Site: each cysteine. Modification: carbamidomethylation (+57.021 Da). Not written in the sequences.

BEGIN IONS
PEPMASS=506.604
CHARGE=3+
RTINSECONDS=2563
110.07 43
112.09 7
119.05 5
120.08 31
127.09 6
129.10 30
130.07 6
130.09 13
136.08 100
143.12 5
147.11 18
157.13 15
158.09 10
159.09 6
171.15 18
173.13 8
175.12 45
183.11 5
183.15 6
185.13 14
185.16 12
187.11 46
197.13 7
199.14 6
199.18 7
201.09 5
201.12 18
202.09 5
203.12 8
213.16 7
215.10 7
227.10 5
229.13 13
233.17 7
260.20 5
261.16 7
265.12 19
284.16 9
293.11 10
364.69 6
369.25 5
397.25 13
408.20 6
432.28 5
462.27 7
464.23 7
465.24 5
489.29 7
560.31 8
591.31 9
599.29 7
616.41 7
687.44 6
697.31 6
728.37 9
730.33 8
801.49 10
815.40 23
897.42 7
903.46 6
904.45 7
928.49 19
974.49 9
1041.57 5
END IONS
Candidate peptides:
1) YEALILSHESSIR (prob. 0.99)
Calculated monoisotopic mass: 1516.7886 Da
Cleavages seen: 8 of 12
Protein match: Fibrinogen gamma chain (FGG, A0A5F9CEA5)
Protein positions: 122-134
Measured neutral mass: 1516.790 Da
Order not fixed by the main ion series: Y1-E2, A3-L4, S10-I12
Explained peaks: [(136.08, "immonium Y"), (175.12, "y1"), (110.07, "immonium H"), (815.40, "y7"), (265.12, "a2"), (928.49, "y8"), (158.09, "y1-17"), (293.11, "b2"), (591.31, "y5"), (728.37, "y6"), (462.27, "y4"), (112.09, "immonium R-17"), (364.69, "y6^2"), (408.20, "y7^2"), (1041.57, "y9")]

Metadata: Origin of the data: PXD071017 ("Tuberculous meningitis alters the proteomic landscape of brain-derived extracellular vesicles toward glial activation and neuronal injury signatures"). Organism(s): Oryctolagus cuniculus. Conditions of this sample: material: brain-derived extracellular vesicles. Protein digestion was performed with trypsin. Source instrument: Orbitrap Exploris 240.